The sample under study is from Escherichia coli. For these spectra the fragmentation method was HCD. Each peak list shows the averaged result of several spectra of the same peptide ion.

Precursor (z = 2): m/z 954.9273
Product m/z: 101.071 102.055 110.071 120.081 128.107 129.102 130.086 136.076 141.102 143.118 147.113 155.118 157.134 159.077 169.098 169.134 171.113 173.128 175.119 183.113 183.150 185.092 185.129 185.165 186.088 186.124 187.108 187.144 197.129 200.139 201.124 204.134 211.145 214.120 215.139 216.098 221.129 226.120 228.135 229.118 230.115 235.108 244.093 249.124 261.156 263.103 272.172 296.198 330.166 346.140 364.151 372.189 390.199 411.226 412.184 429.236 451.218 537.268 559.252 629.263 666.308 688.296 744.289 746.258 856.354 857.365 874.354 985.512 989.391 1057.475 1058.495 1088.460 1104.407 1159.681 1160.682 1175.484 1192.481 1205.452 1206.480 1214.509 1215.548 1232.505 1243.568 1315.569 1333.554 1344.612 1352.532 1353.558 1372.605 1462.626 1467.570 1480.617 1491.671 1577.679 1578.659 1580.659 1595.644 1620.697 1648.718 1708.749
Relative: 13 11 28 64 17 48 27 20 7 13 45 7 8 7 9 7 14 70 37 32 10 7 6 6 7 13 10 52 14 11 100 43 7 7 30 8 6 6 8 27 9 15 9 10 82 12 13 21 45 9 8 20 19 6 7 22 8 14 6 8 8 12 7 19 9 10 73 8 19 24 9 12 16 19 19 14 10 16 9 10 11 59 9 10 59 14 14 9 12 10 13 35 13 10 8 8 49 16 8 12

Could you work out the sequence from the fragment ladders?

Precursor record: m/z 954.9273 | charge 2+ | neutral mass 1907.840 Da.

We read the y series from the C-terminus, starting from water plus a proton (19.018):
y1 147.113: +128.095 = K
y2 204.134: +57.021 = G
y3 261.156: +57.022 = G
y4 390.199: +129.043 = E
y5 537.268: +147.069 = F
y6 688.296: +151.028 = E(+21.98)
y8 874.354: +186.058 = a gap that could be A + D, or E + G
y9 989.391: +115.037 = D
y10 1088.460: +99.069 = V
y11 1175.484: +87.024 = S
y12 1232.505: +57.021 = G
y13 1333.554: +101.049 = T
y14 1480.617: +147.063 = F
y15 1595.644: +115.027 = D
Between the last y ion and the whole peptide (MH+): 313.20 = an unresolved gap

b fragments, read from the N-terminus, starting with one proton (1.007):
b2 201.124: +200.117 = a gap that could be L/I + S, or T + V
b4 429.236: +228.112 = a gap that could be D + L/I, or E + V, or M + P
b ion 1372.605: +943.369 = an unresolved gap
b ion 1648.718: +276.113 = a gap that could be E + F
Subtracting water and the last b ion from MH+: 242.12 = a gap that could be E + L/I, or K + N, or N + Q

The complement of y 1595.644 lies 113.09 from b 201.124: L/I

Putting the steps together: {200.117}LDFTGSVD{186.058}E[Cation:Na]FEGGK. This is not a full sequence. Mass does not tell L from I, so L stands for either.

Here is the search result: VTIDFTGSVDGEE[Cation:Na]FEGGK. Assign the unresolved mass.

VT weighs 200.116, for the gap of 200.117.
GE weighs 186.064, for the gap of 186.058.
Peptide mass: 1907.840 Da (calculated).

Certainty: confident
Identified fragments: E immonium at 102.055; F immonium at 120.081; y1-H2O at 129.102; y1-NH3 at 130.086; y1 at 147.113; int TG at 159.077; a2 at 173.128; b2-H2O at 183.113; y2-H2O at 186.124; y2-NH3 at 187.108; int TI-CO at 187.144; int TI-H2O at 197.129; b2 at 201.124; y2 at 204.134; int TI at 215.139; int FT-CO at 221.129; int ID at 229.118; int DF-CO at 235.108; int EGG at 244.093; int FT at 249.124; y3 at 261.156; int DF at 263.103; b3-H2O at 296.198; int TID at 330.166; int DFT-H2O at 346.140; int DFT at 364.151; y4-H2O at 372.189; y4 at 390.199; b4-H2O at 411.226; b4 at 429.236; y5 at 537.268; y6 at 688.296; y8-H2O at 856.354; y8-H2O 13C at 857.365; y8 at 874.354; y9 at 989.391; y10 at 1088.460; y11 at 1175.484; y12-H2O at 1214.509; y12 at 1232.505; y13 at 1333.554; a13 at 1344.612; b13 at 1372.605; y14-H2O at 1462.626; y14 at 1480.617; y15 at 1595.644; a15 at 1620.697; b15 at 1648.718; y16 at 1708.749